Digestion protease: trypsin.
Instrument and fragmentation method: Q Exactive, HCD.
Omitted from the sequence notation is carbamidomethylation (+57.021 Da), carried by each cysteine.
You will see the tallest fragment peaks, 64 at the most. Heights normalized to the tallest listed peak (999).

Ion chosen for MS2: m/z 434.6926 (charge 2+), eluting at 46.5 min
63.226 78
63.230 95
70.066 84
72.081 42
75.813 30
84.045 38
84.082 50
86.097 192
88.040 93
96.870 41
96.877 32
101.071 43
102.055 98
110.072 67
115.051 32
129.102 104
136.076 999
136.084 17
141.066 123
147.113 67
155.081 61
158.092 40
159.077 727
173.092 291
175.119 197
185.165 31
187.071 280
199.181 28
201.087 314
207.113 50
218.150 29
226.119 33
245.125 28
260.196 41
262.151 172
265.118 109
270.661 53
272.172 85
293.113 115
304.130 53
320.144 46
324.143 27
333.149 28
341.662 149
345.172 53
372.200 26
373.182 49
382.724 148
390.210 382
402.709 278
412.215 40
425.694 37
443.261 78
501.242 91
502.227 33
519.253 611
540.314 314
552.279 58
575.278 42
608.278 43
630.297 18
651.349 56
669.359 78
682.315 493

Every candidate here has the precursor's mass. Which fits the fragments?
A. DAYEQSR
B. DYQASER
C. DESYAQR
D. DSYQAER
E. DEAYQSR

Choice A, DAYEQSR.

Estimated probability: 0.99
Fragment assignments:
m/z 175.119: y1
m/z 262.151: y2
m/z 390.210: y3
m/z 519.253: y4
m/z 682.315: y5
m/z 341.662: y5++
m/z 187.071: b2
m/z 158.092: y1-NH3
m/z 245.125: y2-NH3
m/z 372.200: y3-H2O
m/z 373.182: y3-NH3
m/z 501.242: y4-H2O
m/z 502.227: y4-NH3
m/z 333.149: y5-NH3++
m/z 88.040: a1
m/z 159.077: a2
m/z 265.118: YE-CO internal
m/z 293.113: YE internal
m/z 84.045: immonium E-H2O
m/z 101.071: immonium Q
m/z 102.055: immonium E
m/z 136.076: immonium Y